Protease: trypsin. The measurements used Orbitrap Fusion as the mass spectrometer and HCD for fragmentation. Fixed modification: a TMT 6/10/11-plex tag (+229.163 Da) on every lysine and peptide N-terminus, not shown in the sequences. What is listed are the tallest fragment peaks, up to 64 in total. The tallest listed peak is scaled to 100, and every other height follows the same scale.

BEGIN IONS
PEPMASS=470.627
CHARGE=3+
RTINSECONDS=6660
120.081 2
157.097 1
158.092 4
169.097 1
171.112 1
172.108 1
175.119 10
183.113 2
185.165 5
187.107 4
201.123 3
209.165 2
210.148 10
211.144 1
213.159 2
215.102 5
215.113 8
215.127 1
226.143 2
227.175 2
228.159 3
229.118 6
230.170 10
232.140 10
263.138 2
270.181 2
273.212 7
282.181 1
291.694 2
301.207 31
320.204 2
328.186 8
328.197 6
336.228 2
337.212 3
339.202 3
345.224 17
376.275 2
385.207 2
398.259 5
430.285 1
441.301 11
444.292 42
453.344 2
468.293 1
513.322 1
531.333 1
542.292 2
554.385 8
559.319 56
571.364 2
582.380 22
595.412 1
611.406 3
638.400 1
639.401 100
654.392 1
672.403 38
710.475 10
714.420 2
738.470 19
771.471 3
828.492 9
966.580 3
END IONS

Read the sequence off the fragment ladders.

The precursor appears at m/z 470.627 with charge 3+; its neutral mass is 1408.859 Da.

y series (read from the C-terminus; start 19.018, water plus a proton):
y1 175.119: +156.101 = R
y2 232.140: +57.021 = G
y3 345.224: +113.084 = L/I
y4 444.292: +99.068 = V
y5 559.319: +115.027 = D
y6 672.403: +113.084 = L/I
y7 771.471: +99.068 = V
y8 828.492: +57.021 = G
From the last y ion up to MH+: 581.37 = a gap (residues unknown)

From a start of one proton (1.007), the b ions read from the N-terminal end:
b1 301.207: +300.200 = A with the terminal +229.16
b2 398.259: +97.052 = P
b4 582.380: +184.121 = a gap that may be A + L/I (this step gives no order)
b5 639.401: +57.021 = G
b6 738.470: +99.069 = V
b8 966.580: +228.110 = a gap that may be D + L/I, or E + V, or M + P (this step gives no order)

What the steps support is AP[184.121]GVLDVLGR; they leave the rest open. Leu and Ile weigh the same, so both are written L.

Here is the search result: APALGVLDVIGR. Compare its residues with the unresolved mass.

- AL: calculated 184.121, observed 184.121
The whole peptide comes to 1408.860 Da, against 1408.859 measured.

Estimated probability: 0.99
Ions assigned: 639.401 (b5) | 559.319 (y5) | 444.292 (y4) | 672.403 (y6) | 301.207 (b1) | 582.380 (b4) | 738.470 (b6) | 345.224 (y3) | 441.301 (a3) | 230.170 (intact tag) | 175.119 (y1) | 710.475 (a6) | 232.140 (y2) | 828.492 (y8) | 328.186 (VLD internal) | 554.385 (a4) | 215.113 (y2-17) | 273.212 (a1) | 328.197 (y3-17) | 229.118 (LD internal) | 215.102 (DV internal) | 398.259 (b2) | 185.165 (VL-28 internal) | 158.092 (y1-17) | 187.107 (DV-28 internal) | 771.471 (y7) | 201.123 (LD-28 internal) | 966.580 (b8) | 339.202 (PALG internal) | 611.406 (a5) | 542.292 (y5-17) | 213.159 (VL internal) | 385.207 (GVLD internal) | 270.181 (LGV internal) | 654.392 (y6-18) | 282.181 (PAL internal) | 169.097 (PA internal) | 157.097 (GV internal) | 171.112 (LG internal)